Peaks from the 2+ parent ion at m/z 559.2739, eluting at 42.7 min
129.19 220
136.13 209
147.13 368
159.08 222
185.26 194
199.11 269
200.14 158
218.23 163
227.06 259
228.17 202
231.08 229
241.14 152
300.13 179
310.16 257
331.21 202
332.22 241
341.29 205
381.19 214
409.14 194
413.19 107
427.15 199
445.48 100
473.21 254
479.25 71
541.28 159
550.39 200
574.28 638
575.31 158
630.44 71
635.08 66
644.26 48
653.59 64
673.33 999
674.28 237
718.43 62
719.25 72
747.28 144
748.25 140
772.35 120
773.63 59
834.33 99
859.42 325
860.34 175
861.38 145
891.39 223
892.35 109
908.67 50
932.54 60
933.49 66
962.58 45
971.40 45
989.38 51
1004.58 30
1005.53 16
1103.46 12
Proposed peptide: EESVVTYYK (0.99)
Precursor error: -0.6 ppm | Backbone bonds with an ion: 7 of 8 | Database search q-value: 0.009 | Source protein: Exosome RNA helicase MTR4 (mtrex, Q6P7X6) | Measured neutral mass: 1116.533 Da | Residues the ladder does not order: none
Assigned peaks:
mz,ion
136.13,imm. Y
147.13,y1
231.08,a2
241.14,b2-18
310.16,y2
427.15,b4-18
473.21,y3
550.39,parent-18^2
574.28,y4
575.31,y4 isotope
673.33,y5
674.28,y5 isotope
772.35,y6
859.42,y7
860.34,y7 isotope

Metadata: The biological material was derived from Danio rerio. Conditions of this sample: material: extracellular vesicles. Digestion was done with trypsin. Acquisition: HCD on LTQ Orbitrap. Fragment m/z values are accurate only to about 0.5.